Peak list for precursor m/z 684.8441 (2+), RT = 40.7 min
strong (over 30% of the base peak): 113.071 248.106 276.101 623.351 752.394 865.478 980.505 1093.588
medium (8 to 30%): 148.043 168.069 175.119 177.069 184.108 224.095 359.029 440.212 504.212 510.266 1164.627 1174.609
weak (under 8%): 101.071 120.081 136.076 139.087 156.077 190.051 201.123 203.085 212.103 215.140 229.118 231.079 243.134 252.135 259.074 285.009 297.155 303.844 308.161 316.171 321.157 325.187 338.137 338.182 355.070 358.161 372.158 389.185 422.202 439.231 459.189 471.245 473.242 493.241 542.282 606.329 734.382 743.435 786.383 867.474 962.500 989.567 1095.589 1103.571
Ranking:
#1 [Carbamidomethyl]-M[Oxidation]ALDIEIATYR | 0.90
Mods: carbamidomethylation on the N-terminus and oxidation on M1; Error: -1.4 ppm; Cleavages seen: 10 of 10; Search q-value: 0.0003; Observed mass: 1367.674 Da; Order not fixed by the main ion series: none
Annotation:
- 136.076: Imm-Y
- 175.119: y1
- 177.069: a1
- 201.123: int(LD-CO)
- 212.103: b2-CH4SO
- 215.140: int(IE-CO)
- 229.118: int(LD)
- 243.134: int(IE)
- 248.106: a2
- 276.101: b2
- 321.157: y2-NH3
- 325.187: b3-CH4SO
- 338.182: y2
- 358.161: int(DIE)
- 389.185: b3
- 422.202: y3-NH3
- 439.231: y3
- 440.212: b4-CH4SO
- 471.245: int(LDIE)
- 493.241: y4-NH3
- 504.212: b4
- 510.266: y4
- 606.329: y5-NH3
- 623.351: y5
- 734.382: y6-H2O
- 752.394: y6
- 865.478: y7
- 962.500: y8-H2O
- 980.505: y8
- 1093.588: y9
- 1164.627: y10

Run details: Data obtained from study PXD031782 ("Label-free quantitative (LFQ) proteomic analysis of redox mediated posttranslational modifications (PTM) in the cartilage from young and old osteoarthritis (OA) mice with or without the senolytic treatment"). The sample is from Mus musculus. Sample details: strain: C57BL/6; material: knee joint cartilage; health: osteoarthritis (anterior cruciate ligament transection). Digestion: trypsin. MS/MS acquired on Q Exactive HF.